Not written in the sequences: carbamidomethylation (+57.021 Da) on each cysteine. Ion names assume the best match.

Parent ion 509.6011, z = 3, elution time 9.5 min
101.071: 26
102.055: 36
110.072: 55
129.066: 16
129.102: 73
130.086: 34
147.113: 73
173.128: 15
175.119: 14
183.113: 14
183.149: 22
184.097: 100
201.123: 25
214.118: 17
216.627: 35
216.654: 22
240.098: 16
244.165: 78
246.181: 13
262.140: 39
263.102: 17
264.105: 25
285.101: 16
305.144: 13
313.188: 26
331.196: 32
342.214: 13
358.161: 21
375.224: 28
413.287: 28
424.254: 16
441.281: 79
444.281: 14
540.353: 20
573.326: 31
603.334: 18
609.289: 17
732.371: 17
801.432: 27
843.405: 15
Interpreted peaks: 244.165 -> y2, 147.113 -> y1, 129.102 -> y1-H2O, 110.072 -> imm H, 102.055 -> imm E, 130.086 -> y1-NH3, 331.196 -> y3, 573.326 -> y5, 801.432 -> y6, 101.071 -> imm Q, 313.188 -> y3-H2O, 444.281 -> y4, 305.144 -> b5-H2O^2
Proposed peptides:
  IM[Oxidation]HQTVK[Succinyl]ELSPK (0.99)
PTMs: oxidation on M2 and succinylation on K7; Formula: C66H111N17O22S; Calculated monoisotopic mass: 1525.7810 Da; Explained intensity: 43%; Cleavages seen: 6 of 11; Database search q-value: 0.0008; Organism: Mus musculus; Observed mass: 1525.781 Da

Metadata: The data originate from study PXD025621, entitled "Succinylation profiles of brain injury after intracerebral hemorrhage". The biological material was derived from Mus musculus. Cleavage enzyme: trypsin. MS instrument: Q Exactive HF | fragmentation: HCD.